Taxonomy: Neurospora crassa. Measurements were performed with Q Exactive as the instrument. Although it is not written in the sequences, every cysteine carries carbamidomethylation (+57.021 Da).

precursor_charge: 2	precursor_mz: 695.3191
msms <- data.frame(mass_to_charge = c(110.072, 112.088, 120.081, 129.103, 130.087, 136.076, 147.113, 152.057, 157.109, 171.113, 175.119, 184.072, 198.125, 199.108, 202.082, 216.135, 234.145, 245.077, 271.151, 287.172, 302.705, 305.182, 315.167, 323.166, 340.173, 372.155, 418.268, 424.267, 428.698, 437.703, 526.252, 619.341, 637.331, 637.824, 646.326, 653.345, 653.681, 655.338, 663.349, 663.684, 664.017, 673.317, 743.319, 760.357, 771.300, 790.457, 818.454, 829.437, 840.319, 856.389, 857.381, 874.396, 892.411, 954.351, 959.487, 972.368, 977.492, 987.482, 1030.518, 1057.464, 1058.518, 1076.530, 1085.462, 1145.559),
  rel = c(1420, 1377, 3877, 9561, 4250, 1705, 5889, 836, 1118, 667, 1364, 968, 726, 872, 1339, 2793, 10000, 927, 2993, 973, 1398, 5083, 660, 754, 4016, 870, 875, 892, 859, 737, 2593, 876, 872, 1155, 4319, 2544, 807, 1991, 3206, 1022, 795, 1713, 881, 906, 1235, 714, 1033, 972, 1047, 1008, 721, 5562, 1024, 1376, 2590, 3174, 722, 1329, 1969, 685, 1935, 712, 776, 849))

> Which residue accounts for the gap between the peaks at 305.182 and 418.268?
A difference of 113.086 is observed; it matches leucine or isoleucine (L/I), residue mass 113.084.

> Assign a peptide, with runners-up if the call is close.
RNS[Phospho]WFSNIASK
Confidence: 0.99
Next best: none

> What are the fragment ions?
* 112.088 = imm. R-NH3
* 120.081 = imm. F
* 129.103 = y(1)-H2O
* 130.087 = y(1)-NH3
* 147.113 = y(1)
* 184.072 = int. SN-H2O
* 202.082 = int. SN
* 216.135 = y(2)-H2O
* 234.145 = y(2)
* 271.151 = b(2)
* 287.172 = y(3)-H2O
* 305.182 = y(3)
* 315.167 = int. SNI
* 340.173 = b(3)-H3PO4
* 418.268 = y(4)
* 437.703 = b(7)-H3PO4^2
* 526.252 = b(4)-H3PO4
* 619.341 = y(6)
* 646.326 = p-H3PO4^2
* 673.317 = b(5)-H3PO4
* 760.357 = b(6)-H3PO4
* 771.300 = b(5)
* 840.319 = b(6)-H2O
* 874.396 = b(7)-H3PO4
* 954.351 = b(7)-H2O
* 972.368 = b(7)
* 987.482 = b(8)-H3PO4
* 1057.464 = a(8)
* 1058.518 = b(9)-H3PO4
* 1085.462 = b(8)
* 1145.559 = b(10)-H3PO4

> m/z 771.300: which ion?
Ion b(5) is the peak at m/z 771.300: the first 5 residues (RNSWF), charge 1+.

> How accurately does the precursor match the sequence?
The calculated m/z equals 695.3192; accordingly, the error equals -0.1 ppm.